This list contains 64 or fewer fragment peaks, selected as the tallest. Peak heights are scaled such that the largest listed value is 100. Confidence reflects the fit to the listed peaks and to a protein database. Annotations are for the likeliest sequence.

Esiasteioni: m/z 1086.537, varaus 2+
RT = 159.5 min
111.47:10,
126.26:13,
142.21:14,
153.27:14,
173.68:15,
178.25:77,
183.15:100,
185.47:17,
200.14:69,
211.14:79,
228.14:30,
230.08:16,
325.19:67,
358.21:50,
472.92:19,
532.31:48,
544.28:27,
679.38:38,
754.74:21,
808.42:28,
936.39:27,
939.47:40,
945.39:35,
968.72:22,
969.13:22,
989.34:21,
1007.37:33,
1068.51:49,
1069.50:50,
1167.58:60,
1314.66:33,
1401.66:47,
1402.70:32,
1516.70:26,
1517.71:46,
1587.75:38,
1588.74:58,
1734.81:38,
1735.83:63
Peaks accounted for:
183.15,internal LP-CO
211.14,internal LP
200.14,a2
325.19,b3
1735.83,y16 isotope
1167.58,y11
1588.74,y15 isotope
358.21,internal PIF
1069.50,y10 isotope
1068.51,y10
532.31,y6
1401.66,y13
1517.71,y14 isotope
939.47,y9
679.38,y7
1587.75,y15
1734.81,y16
228.14,b2
808.42,y8
544.28,internal PIFAD
1516.70,y14
First choice: NLPIFADSFVEMEFGTGAVK
Posterior probability: 0.99
Also possible: -
Modifications: none
Chemical formula: C100H150N22O30S
Theoretical neutral mass: 2171.0609 Da
Intensity explained: 70%
Bonds covered: 12 of 19
Source protein: Valine--tRNA ligase (glp-4, Q9U1Q4)
Taxon: Caenorhabditis elegans
Neutral mass: 2171.059 Da

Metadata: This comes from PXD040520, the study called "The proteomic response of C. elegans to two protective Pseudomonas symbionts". Source species: Caenorhabditis elegans. Sample conditions: material: whole body; genotype: wild type; treatment: Escherichia coli OP50 (control); time: 12 h post L4 (young adult); medium: peptone-free medium plates. The sample was digested using trypsin. Spectra from Orbitrap Fusion Lumos, fragmentation method HCD.